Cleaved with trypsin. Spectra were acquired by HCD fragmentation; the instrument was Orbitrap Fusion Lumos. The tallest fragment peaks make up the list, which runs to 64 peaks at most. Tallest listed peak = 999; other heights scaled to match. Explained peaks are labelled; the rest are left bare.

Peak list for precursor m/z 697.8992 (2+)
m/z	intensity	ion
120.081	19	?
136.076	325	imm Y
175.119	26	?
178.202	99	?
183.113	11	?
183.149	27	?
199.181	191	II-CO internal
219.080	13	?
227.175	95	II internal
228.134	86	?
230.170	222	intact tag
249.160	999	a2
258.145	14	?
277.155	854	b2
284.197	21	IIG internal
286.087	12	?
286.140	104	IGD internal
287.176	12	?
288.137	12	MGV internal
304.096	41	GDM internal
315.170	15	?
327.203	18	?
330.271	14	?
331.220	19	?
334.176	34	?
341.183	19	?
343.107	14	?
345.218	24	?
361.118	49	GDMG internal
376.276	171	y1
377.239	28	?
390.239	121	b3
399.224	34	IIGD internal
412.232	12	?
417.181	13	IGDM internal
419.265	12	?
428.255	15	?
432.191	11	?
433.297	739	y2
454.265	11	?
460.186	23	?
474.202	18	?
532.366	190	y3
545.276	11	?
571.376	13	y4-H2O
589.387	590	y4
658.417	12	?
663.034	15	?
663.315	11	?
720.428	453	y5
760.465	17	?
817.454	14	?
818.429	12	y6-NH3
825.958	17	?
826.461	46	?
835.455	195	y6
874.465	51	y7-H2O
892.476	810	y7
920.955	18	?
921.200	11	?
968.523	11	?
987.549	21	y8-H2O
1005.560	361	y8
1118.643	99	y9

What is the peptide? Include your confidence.
YIIIGDMGVGK[+229.1629] (99%)

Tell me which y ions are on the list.
y1, y2, y3, y4, y5, y6, y7, y8 and y9.

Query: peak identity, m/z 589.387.
You are looking at y4 at m/z 589.387, which corresponds to the last 4 residues (GVGK), charge 1+.

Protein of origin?
Ras-related protein Rab-14 (Rab14, Q91V41), residues 14 to 24.